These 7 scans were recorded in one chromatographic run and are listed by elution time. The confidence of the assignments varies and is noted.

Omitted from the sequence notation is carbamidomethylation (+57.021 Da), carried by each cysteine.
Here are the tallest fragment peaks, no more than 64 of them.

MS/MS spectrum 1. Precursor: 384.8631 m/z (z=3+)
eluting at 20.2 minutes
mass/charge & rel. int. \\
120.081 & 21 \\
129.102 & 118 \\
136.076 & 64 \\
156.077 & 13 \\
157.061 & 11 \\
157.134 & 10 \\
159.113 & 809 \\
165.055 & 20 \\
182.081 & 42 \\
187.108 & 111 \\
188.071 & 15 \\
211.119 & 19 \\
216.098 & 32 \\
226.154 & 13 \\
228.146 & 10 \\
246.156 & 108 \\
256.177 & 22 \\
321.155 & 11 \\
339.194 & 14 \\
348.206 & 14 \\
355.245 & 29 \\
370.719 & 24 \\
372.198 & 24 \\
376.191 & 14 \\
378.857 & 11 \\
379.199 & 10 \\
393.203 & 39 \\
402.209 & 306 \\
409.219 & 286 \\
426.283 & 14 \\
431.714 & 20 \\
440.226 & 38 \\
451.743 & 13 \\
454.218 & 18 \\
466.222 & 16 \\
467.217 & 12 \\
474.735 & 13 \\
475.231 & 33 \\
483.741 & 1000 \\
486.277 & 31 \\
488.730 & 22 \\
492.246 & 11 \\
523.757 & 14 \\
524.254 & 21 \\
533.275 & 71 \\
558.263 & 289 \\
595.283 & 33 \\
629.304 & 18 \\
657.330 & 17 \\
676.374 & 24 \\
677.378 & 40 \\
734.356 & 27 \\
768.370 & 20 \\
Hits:
* SVSQRADARY: 99%
Bonds covered: 6 of 9; Source protein: Insulin receptor substrate 4 (IRS4, O14654); Species: Homo sapiens
Peak identities: {"182.081": "y1 +Y", "409.219": "y3 +AR", "595.283": "y5 +AD", "440.226": "y7++ +QR", "483.741": "y8++ +S", "533.275": "y9++ +V", "187.108": "b2 +SV", "321.155": "y2-NH3", "734.356": "y6-NH3", "431.714": "y7-NH3++", "474.735": "y8-H2O++", "475.231": "y8-NH3++", "159.113": "a2", "378.857": "precursor-H2O+++", "216.098": "internal SQ", "228.146": "internal RA", "372.198": "internal SQR", "136.076": "imm Y"}

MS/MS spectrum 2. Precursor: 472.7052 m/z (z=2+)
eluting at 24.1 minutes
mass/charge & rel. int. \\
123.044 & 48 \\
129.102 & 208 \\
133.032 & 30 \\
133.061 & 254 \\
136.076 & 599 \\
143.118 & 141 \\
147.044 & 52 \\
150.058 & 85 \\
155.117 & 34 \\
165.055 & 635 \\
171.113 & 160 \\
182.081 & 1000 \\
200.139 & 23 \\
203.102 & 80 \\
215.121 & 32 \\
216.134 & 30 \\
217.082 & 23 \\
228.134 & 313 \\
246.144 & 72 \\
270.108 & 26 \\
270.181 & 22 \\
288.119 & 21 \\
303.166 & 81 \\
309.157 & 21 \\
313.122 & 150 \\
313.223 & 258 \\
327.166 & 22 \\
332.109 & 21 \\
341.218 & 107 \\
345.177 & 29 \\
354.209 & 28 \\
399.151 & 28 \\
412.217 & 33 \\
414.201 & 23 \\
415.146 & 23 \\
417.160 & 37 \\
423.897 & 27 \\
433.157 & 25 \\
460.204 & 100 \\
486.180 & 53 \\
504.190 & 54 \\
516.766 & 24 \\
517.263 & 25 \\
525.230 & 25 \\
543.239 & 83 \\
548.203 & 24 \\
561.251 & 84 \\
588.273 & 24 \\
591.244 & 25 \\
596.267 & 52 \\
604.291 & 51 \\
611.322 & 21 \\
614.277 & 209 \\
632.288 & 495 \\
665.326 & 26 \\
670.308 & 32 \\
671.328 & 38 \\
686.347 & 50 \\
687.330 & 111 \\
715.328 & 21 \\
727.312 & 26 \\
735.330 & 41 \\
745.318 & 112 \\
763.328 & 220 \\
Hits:
* KSEDTAMY: 95%
Bonds covered: 6 of 7
Peak identities: {"182.081": "y1 +Y", "313.122": "y2 +M", "216.134": "b2 +KS", "345.177": "b3 +E", "460.204": "b4 +D", "561.251": "b5 +T", "632.288": "b6 +A", "763.328": "b7 +M", "327.166": "b3-H2O", "543.239": "b5-H2O", "614.277": "b6-H2O", "745.318": "b7-H2O", "604.291": "a6", "735.330": "a7", "217.082": "internal SE", "270.108": "internal DTA-H2O", "288.119": "internal DTA", "332.109": "internal SED", "417.160": "internal EDTA", "433.157": "internal SEDT", "136.076": "imm Y"}

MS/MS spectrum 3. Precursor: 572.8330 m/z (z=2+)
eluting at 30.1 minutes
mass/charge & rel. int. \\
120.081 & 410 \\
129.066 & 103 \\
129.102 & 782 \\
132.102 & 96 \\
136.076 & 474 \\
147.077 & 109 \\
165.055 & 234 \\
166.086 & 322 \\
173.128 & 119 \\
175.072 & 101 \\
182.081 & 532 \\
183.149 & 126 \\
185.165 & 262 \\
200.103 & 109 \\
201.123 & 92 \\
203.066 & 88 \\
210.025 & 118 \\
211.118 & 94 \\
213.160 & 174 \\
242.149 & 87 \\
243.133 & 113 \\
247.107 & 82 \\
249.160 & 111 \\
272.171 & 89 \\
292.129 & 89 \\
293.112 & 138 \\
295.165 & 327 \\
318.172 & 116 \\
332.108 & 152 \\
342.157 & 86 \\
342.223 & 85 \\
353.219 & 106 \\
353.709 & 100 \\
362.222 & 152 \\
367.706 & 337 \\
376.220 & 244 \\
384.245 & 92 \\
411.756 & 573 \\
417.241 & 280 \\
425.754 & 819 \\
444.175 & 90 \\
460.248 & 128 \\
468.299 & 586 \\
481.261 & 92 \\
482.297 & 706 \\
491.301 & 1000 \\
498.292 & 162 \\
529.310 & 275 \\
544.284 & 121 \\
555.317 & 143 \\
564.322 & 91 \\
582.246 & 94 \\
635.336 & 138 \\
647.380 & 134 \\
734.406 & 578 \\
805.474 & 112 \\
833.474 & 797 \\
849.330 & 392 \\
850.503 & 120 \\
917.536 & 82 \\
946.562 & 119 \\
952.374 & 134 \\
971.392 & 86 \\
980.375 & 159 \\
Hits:
* ARRNPGVVIY: 95%
Bonds covered: 5 of 9; Source protein: Large ribosomal subunit protein mL43 (MRPL43, Q8N983); Species: Homo sapiens
Peak identities: {"182.081": "y1 +Y", "295.165": "y2 +I", "647.380": "y6", "384.245": "b3 +ARR", "498.292": "b4 +N", "376.220": "b7++ +PGV", "850.503": "b8 +V", "425.754": "b8++", "482.297": "b9++ +I", "211.118": "b2-NH3", "481.261": "b4-NH3", "635.336": "b6-NH3", "318.172": "b6-NH3++", "734.406": "b7-NH3", "367.706": "b7-NH3++", "833.474": "b8-NH3", "417.241": "b8-NH3++", "946.562": "b9-NH3", "564.322": "precursor-NH3++", "185.165": "internal VI-CO", "213.160": "internal VI", "353.219": "internal PGVV", "136.076": "imm Y"}

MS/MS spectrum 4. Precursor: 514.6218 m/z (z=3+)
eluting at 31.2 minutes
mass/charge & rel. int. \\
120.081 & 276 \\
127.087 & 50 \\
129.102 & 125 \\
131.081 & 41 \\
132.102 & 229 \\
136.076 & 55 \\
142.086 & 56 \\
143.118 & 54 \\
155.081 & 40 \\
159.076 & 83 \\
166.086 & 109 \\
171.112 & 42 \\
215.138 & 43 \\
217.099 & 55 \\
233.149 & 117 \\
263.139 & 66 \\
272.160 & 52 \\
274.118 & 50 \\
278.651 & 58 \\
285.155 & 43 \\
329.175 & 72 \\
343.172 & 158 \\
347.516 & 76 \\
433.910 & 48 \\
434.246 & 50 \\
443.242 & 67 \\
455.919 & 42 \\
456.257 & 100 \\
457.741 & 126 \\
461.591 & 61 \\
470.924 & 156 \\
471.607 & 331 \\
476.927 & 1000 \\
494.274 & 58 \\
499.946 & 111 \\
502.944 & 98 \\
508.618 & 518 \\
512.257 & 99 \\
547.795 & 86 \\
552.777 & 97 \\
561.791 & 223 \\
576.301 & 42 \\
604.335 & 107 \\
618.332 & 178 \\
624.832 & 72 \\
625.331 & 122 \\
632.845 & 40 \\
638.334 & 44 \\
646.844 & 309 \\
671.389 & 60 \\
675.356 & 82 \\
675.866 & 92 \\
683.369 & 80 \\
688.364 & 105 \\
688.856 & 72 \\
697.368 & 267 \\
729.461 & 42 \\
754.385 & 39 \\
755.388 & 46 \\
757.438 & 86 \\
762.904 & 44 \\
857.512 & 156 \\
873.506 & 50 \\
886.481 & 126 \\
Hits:
* ERRNEGAARVIGTL: 90%
Bonds covered: 6 of 13; Source protein: Eukaryotic translation initiation factor 3 subunit F (EIF3F, O00303); Species: Homo sapiens
Peak identities: {"132.102": "y1 +L", "233.149": "y2 +T", "729.461": "y7", "857.512": "y9 +GA", "471.607": "y13+++", "278.651": "b4++", "343.172": "b5++ +E", "215.138": "y2-H2O", "272.160": "y3-H2O", "512.257": "b9-NH3++", "561.791": "b10-NH3++", "618.332": "b11-NH3++", "646.844": "b12-NH3++", "697.368": "b13-NH3++", "508.618": "precursor-H2O+++"}

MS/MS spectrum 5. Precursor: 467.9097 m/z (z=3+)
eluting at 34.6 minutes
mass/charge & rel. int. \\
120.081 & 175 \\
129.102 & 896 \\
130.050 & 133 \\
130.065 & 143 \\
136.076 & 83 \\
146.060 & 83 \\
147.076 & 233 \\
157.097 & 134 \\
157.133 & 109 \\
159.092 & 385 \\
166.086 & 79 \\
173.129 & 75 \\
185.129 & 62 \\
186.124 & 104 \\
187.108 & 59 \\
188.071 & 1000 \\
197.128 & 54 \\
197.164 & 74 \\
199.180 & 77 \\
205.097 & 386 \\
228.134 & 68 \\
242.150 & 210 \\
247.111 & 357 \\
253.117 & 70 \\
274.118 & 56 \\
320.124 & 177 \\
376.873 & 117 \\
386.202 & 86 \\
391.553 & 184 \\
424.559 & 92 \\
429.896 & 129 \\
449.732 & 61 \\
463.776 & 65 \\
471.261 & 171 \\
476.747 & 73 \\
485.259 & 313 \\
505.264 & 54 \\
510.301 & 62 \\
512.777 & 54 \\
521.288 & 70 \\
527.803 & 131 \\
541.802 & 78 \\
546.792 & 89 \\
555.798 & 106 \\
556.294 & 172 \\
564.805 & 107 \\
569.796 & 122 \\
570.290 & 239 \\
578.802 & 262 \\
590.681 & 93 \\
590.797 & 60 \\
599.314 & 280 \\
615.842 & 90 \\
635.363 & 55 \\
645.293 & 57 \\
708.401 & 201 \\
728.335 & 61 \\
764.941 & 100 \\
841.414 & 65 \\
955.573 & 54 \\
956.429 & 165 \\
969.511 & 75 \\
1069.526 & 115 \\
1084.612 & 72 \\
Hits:
* KIQDRQEAIDW: 90%
Bonds covered: 3 of 10; Source protein: RNA transcription, translation and transport factor protein (RTRAF, Q9Y224); Species: Homo sapiens
Peak identities: {"205.097": "y1 +W", "320.124": "y2 +D", "969.511": "b8", "485.259": "b8++", "541.802": "b9++ +I", "599.314": "b10++ +D", "476.747": "b8-NH3++", "590.797": "b10-NH3++", "159.092": "imm W"}

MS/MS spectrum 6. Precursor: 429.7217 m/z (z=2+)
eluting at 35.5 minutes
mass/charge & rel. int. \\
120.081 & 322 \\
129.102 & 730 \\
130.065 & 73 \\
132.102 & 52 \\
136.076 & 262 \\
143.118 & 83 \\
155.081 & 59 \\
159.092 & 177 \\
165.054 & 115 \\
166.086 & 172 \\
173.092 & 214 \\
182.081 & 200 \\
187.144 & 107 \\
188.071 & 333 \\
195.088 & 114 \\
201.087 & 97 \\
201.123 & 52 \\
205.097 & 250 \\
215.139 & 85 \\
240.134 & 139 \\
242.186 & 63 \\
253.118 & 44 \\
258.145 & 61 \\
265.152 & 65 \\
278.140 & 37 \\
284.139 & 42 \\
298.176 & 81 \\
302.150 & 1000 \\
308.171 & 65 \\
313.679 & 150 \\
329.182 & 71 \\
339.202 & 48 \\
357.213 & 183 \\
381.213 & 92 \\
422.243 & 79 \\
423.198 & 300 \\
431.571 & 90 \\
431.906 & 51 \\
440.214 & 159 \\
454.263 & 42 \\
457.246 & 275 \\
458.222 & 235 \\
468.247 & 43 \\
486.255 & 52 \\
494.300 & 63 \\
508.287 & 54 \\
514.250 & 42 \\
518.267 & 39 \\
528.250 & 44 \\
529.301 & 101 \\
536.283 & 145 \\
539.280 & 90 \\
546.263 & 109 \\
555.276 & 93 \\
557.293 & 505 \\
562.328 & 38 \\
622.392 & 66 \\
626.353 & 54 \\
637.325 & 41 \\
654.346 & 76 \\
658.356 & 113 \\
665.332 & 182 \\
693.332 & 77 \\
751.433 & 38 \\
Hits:
* AEKEVPW: 80%
Peak identities: {"205.097": "y1 +W", "302.150": "y2 +P", "658.356": "y5 +KEV", "201.087": "b2 +AE", "329.182": "b3 +K", "458.222": "b4 +E", "557.293": "b5 +V", "654.346": "b6 +P", "284.139": "y2-H2O", "440.214": "b4-H2O", "539.280": "b5-H2O", "173.092": "a2", "529.301": "a5", "626.353": "a6", "339.202": "internal KEV-H2O", "357.213": "internal KEV", "454.263": "internal KEVP", "486.255": "internal EKEV", "159.092": "imm W"}

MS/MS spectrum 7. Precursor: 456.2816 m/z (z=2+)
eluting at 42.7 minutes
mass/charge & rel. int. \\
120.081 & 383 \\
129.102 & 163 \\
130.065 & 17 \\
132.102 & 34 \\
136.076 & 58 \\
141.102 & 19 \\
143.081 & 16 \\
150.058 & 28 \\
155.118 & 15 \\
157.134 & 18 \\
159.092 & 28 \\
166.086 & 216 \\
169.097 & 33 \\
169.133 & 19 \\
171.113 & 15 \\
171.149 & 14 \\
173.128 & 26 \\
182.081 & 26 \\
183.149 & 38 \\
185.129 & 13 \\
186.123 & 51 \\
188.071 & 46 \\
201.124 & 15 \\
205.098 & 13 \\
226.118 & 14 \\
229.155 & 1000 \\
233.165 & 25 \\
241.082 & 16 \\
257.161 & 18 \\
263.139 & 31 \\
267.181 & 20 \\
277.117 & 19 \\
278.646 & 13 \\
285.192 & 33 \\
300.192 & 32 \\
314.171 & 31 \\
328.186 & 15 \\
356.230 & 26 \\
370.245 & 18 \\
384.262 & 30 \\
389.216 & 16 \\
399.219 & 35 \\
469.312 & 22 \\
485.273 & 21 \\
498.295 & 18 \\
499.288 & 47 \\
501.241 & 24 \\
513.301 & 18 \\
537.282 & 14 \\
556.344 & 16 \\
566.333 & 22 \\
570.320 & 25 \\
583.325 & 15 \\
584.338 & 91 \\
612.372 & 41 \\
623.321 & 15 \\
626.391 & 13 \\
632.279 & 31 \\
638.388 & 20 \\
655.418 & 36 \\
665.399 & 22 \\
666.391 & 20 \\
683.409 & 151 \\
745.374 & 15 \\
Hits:
* GKVVDLAPL: 98%
Bonds covered: 7 of 8; Source protein: General transcription factor 3C polypeptide 3 (GTF3C3, Q9Y5Q9); Species: Homo sapiens
Peak identities: {"132.102": "y1 +L", "229.155": "y2 +P", "300.192": "y3 +A", "186.123": "b2 +GK", "285.192": "b3 +V", "384.262": "b4 +V", "499.288": "b5 +D", "612.372": "b6 +L", "683.409": "b7 +A", "169.097": "b2-NH3", "267.181": "b3-H2O", "665.399": "b7-H2O", "655.418": "a7", "157.134": "internal LA-CO", "185.129": "internal LA", "314.171": "internal VVD", "328.186": "internal VDL"}

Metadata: Taxonomy: Homo sapiens. The study asks whether arginines in the RG-rich regions of the human RNA-binding protein PRRC2B are methylated. HA-tagged PRRC2B was immunoprecipitated from transfected HEK 293T cells, digested with chymotrypsin and analysed by LC-MS/MS to map methylated arginines. The sample: strain: HEK 293T; extract: chymotrypsin digest. Protease for the digest: chymotrypsin. The spectra come from Q Exactive, and fragmentation was by HCD.